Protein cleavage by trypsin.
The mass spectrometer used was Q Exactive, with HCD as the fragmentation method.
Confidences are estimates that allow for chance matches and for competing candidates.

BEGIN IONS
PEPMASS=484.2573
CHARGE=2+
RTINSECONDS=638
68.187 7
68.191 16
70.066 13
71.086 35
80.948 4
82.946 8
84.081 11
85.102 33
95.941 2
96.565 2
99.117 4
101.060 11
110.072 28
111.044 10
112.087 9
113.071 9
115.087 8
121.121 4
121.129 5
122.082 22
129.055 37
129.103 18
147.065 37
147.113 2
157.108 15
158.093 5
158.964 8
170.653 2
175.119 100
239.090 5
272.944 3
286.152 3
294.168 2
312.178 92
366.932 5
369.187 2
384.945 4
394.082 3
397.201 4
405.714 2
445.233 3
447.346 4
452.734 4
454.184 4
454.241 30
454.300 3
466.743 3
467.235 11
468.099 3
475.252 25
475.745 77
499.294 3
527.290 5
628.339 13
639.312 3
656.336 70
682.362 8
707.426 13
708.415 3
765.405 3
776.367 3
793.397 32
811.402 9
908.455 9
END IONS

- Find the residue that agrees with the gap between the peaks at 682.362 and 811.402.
  It works out to 129.040, which fits glutamate (E) (residue mass 129.043).

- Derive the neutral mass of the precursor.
  By the relation M = (m/z − 1.00728) × 2, M is 966.500 Da.

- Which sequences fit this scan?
  REQLEHR
Posterior probability: 98%

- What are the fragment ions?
  - 110.07: H immonium
- 112.09: R-NH3 immonium
- 157.11: y(1)-H2O
- 158.09: y(1)-NH3
- 175.12: y(1)
- 286.15: b(2)
- 294.17: y(2)-H2O
- 312.18: y(2)
- 397.20: b(6)²⁺
- 475.25: parent-H2O²⁺
- 475.75: parent-NH3²⁺
- 527.29: b(4)
- 628.34: a(5)
- 639.31: b(5)-NH3
- 656.34: b(5)
- 682.36: y(5)
- 765.41: a(6)
- 776.37: b(6)-NH3
- 793.40: b(6)
- 811.40: y(6)

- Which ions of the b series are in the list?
  b2, b4, b5 and b6.

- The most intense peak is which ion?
  The annotation at m/z 175.119 is y(1), which stands for the last residue (R), charge 1+.

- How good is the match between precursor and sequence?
  theoretical_mz=484.2570; error=+0.5 ppm.

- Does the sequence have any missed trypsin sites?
  1, located after R1.